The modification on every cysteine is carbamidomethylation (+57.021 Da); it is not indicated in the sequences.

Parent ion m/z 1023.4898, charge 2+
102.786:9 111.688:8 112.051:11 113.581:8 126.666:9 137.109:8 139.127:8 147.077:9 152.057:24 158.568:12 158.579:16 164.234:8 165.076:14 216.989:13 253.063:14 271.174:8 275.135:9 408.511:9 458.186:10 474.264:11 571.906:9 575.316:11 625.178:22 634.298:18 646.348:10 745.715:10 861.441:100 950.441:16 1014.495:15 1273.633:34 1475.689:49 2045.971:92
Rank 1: GVGEDISDGGNAISGAATKAQQ [90%]
Modifications: none | Elemental formula: C82H136N26O35 | Cleavages seen: 9 of 21 | From protein: Entericidin B (ecnB, P0ADB9) | Protein positions: 27-48
Assigned peaks: 147.077 = y1, 275.135 = y2, 474.264 = y4, 575.316 = y5, 646.348 = y6, 861.441 = y9, 1273.633 = y14, 1475.689 = y16, 458.186 = b5, 950.441 = b21++, 1014.495 = precursor-H2O++, 2045.971 = precursor

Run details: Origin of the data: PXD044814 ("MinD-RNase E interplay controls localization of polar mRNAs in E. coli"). This sample is of Escherichia coli origin. Proteins were subjected to digestion with trypsin. Data acquired on Q Exactive Plus. Charge deconvolution was applied to those fragments whose charge was readable.